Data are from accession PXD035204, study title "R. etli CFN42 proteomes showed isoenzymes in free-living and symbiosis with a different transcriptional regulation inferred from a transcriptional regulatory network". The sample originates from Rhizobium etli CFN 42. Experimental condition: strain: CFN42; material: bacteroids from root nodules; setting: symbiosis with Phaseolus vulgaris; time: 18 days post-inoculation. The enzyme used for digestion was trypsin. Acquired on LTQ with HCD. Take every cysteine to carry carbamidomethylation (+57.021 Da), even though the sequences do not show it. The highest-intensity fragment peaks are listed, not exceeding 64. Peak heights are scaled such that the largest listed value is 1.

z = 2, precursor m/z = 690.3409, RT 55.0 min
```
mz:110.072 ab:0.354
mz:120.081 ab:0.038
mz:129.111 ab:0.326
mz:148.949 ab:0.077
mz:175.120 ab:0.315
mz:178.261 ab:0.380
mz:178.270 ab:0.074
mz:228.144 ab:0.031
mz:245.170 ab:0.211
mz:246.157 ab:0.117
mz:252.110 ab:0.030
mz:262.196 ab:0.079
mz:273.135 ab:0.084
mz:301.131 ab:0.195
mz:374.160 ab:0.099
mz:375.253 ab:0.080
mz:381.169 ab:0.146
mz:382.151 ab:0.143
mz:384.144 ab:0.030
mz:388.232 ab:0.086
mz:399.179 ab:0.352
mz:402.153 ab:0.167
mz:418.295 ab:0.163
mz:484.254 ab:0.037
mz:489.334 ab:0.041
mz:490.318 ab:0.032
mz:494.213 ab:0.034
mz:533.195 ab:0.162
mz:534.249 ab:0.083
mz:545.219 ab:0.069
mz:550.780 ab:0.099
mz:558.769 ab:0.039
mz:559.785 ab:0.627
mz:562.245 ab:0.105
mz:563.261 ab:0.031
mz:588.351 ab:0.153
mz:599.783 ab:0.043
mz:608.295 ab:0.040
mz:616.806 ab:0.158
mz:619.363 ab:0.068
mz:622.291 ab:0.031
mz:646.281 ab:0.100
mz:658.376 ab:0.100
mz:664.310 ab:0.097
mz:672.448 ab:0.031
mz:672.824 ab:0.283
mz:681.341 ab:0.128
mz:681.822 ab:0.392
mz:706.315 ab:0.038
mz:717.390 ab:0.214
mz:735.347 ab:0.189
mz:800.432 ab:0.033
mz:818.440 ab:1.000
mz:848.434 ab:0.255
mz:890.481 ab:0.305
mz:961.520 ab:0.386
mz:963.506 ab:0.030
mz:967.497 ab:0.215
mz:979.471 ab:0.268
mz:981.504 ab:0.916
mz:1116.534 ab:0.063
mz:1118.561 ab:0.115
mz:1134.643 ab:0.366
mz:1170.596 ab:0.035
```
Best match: FNHYTESIAAAR (confidence 0.99)
Mods: none | Chemical formula: C61H90N18O19 | Monoisotopic mass: 1378.6630 Da | Precursor mass error: +3.1 ppm | Intensity explained: 55% | Backbone bonds with an ion: 9 of 11 | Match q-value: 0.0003 | Protein's organism: Rhizobium etli
Interpreted peaks:
m/z 110.07: imm. H
m/z 120.08: imm. F
m/z 175.12: y1+
m/z 246.16: y2+
m/z 252.11: internal NH
m/z 273.14: internal HY-CO
m/z 301.13: internal HY
m/z 381.17: b3-H2O+
m/z 382.15: b3-NH3+
m/z 388.23: y4+
m/z 399.18: b3+
m/z 534.25: a4+
m/z 545.22: b4-NH3+
m/z 550.78: y10-H2O++
m/z 559.79: y10++
m/z 562.25: b4+
m/z 588.35: y6+
m/z 608.30: y11-NH3++
m/z 616.81: y11++
m/z 681.34: parent-H2O++
m/z 681.82: parent-NH3++
m/z 717.39: y7+
m/z 800.43: y8-H2O+
m/z 818.44: y8+
m/z 981.50: y9+
m/z 1118.56: y10+